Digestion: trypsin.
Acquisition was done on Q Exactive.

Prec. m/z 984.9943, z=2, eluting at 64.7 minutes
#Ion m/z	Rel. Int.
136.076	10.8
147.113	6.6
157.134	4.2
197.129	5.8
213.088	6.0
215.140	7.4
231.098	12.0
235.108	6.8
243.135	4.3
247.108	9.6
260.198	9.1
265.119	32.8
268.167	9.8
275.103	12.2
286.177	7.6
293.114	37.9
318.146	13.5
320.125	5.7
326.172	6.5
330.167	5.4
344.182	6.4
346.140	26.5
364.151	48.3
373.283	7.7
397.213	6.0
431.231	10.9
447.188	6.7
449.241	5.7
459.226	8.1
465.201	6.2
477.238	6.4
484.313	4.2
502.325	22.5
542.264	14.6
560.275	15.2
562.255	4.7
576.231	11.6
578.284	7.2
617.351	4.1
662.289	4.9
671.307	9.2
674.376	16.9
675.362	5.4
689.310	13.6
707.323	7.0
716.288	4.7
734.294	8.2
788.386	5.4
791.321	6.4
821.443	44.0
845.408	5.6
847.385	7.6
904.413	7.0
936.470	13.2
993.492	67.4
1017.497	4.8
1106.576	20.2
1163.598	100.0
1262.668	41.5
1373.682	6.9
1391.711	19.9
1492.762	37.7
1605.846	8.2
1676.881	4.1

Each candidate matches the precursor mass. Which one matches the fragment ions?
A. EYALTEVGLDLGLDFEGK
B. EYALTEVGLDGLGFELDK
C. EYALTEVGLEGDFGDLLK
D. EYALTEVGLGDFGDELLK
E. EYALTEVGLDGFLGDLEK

The answer is D, EYALTEVGLGDFGDELLK.

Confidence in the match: high
Fragment assignments: y11 (1163.598); y9 (993.492); b3 (364.151); y7 (821.443); y12 (1262.668); b2 (293.114); y14 (1492.762); a2 (265.119); b3-H2O (346.140); y4 (502.325); y10 (1106.576); y13 (1391.711); y6 (674.376); b5-H2O (560.275); b6-H2O (689.310); y8 (936.470); b2-H2O (275.103); int TE (231.098); imm. Y (136.076); int ALT-H2O (268.167); y2 (260.198); y15 (1605.846); b4-H2O (459.226); y3 (373.283); int ALT (286.177); int LT (215.140); b5 (578.284); b6 (707.323); int YA (235.108); y1 (147.113); int LTE-H2O (326.172); int LTE (344.182); b4 (477.238); int TE-H2O (213.088); int LT-H2O (197.129); int GDF (320.125); a4 (449.241); b8-H2O (845.408); int TEV (330.167); b7-H2O (788.386); int EL (243.135); y4-H2O (484.313); y5 (617.351); y16 (1676.881)